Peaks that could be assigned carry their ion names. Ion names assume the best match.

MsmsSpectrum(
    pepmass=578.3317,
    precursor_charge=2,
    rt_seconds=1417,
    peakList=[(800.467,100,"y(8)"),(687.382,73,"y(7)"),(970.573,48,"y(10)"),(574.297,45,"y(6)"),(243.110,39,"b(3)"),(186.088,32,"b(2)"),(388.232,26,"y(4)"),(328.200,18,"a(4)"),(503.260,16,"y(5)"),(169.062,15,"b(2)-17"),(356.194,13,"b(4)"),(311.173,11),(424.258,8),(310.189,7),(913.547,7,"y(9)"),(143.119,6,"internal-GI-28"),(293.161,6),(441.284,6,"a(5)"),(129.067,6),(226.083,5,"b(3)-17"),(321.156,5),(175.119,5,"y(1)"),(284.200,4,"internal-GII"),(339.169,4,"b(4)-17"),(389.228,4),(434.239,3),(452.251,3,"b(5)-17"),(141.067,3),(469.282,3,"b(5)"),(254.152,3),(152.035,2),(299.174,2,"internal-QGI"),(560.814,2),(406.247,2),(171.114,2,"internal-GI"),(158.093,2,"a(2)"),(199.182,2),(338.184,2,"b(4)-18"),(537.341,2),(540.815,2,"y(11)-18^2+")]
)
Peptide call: GQGIILADGGVR [very strong]
Matched intensity: 88%
Bond coverage: 8 of 11
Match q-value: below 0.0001
From protein: Alpha-hydroxy-acid oxidizing enzyme (C3Y92_10185, A0A4P6HLU6)
Position in protein: 260-271
Observed mass: 1154.649 Da

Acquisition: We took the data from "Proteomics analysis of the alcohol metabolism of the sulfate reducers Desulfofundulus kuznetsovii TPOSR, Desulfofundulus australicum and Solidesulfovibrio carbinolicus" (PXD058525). Sample conditions: material: cells; genotype: wild type; treatment: electron donor: methanol; dose: 20 mM; medium: sulfate basal medium with cobalt and vitamin B12; time: mid-exponential phase. Protease used: trypsin. Spectra were recorded on Orbitrap Exploris 480 using HCD fragmentation.